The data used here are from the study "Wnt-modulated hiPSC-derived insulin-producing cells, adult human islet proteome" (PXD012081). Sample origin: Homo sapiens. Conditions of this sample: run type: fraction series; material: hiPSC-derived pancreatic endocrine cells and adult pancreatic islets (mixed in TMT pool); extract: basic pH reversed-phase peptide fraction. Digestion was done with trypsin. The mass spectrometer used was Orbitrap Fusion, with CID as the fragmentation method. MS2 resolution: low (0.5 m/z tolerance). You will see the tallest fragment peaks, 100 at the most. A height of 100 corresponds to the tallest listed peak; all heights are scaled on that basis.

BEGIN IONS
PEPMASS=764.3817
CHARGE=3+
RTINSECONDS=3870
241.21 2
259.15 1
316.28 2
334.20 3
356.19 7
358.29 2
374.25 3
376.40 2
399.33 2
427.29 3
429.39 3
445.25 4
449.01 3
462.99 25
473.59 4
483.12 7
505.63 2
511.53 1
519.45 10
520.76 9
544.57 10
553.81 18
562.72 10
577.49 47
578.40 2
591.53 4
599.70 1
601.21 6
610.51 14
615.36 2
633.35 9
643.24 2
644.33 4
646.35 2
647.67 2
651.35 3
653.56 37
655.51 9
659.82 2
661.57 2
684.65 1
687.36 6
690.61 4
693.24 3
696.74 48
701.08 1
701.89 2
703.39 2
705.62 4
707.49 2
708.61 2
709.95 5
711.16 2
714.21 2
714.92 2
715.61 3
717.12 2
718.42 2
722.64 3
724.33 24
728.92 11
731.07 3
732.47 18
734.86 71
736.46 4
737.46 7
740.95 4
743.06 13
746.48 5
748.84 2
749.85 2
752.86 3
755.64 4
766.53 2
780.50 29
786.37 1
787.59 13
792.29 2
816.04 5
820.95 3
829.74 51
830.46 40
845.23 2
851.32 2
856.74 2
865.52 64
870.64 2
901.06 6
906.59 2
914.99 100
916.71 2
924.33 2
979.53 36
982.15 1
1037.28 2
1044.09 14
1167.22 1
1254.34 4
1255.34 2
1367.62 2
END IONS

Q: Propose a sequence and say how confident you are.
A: [+229.1629]-C[+57.0215]GSGPVHISGQHLVAVEEDA (almost certain, 99%)

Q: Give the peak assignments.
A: {"y3": 334.20, "b2-H2O": 429.39, "y4-H2O": 445.25, "b7^2": 462.99, "b8^2": 519.45, "b13^3": 520.76, "b14^3 or b9-H2O^2": 553.81, "b15^3": 577.49, "y6": 633.35, "b17^3": 653.56, "b11^2": 655.51, "b18^3": 696.74, "b12^2": 724.33, "b19-H2O^3": 728.92, "y7": 732.47, "b19^3": 734.86, "b13^2": 780.50, "b6": 787.59, "b14^2": 829.74, "b15^2": 865.52, "b16^2": 914.99, "b17^2": 979.53, "b18^2": 1044.09}

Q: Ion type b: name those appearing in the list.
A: b6, b7, b8, b11, b12, b13, b14, b15, b16, b17, b18 and b19.

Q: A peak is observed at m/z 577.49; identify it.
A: For m/z 577.49, the assignment is b15^3: the first 15 residues (CGSGPVHISGQHLVA), charge 3+.

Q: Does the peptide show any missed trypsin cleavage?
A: No site was missed.